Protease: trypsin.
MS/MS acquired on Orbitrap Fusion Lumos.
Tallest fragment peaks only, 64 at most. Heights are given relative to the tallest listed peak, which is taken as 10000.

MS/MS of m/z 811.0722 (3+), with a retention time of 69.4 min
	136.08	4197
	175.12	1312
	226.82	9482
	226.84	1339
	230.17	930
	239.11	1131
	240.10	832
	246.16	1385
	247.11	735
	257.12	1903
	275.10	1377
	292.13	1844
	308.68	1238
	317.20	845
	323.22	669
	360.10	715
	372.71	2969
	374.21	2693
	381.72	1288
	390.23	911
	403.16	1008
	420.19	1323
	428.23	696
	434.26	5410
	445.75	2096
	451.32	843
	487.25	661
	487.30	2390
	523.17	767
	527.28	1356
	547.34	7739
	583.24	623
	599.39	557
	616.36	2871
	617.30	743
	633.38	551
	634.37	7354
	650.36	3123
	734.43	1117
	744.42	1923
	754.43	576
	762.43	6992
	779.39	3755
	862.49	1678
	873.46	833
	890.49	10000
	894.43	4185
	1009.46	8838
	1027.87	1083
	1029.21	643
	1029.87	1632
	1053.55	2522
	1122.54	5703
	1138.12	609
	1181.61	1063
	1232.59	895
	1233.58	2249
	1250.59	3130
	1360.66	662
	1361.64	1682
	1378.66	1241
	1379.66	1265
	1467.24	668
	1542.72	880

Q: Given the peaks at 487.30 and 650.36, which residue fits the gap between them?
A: Taking the difference yields 163.06, in agreement with tyrosine (Y), residue mass 163.06.

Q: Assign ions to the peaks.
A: 890.49 b5+, 1009.46 y8+, 547.34 b2+, 634.37 b3+, 762.43 b4+, 1122.54 y9+, 434.26 b1+, 136.08 imm. Y, 894.43 y7+, 1250.59 y10+, 650.36 y5+, 616.36 b3-H2O+, 374.21 y3+, 1053.55 b6+, 487.30 y4+, 1233.58 y10-NH3+, 744.42 b4-H2O+, 257.12 int(QQ), 292.13 int(QY), 1361.64 y11-NH3+, 862.49 a5+, 246.16 y2+, 420.19 int(QQY), 175.12 y1+, 1379.66 y11+ isotope, 1378.66 y11+, 734.43 a4+, 1181.61 b7+, 1232.59 y10-H2O+, 873.46 b5-NH3+, 523.17 int(DDEY), 360.10 int(DDE)

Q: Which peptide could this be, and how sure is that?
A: [TMTpro]-ELSQQYQQLDDEYLQAR, probability 99%

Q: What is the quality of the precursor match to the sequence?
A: Calculated m/z: 811.0735; error: -1.6 ppm.

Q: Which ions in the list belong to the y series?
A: y1, y2, y3, y4, y5, y7, y8, y9, y10 and y11.

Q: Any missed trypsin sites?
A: Zero.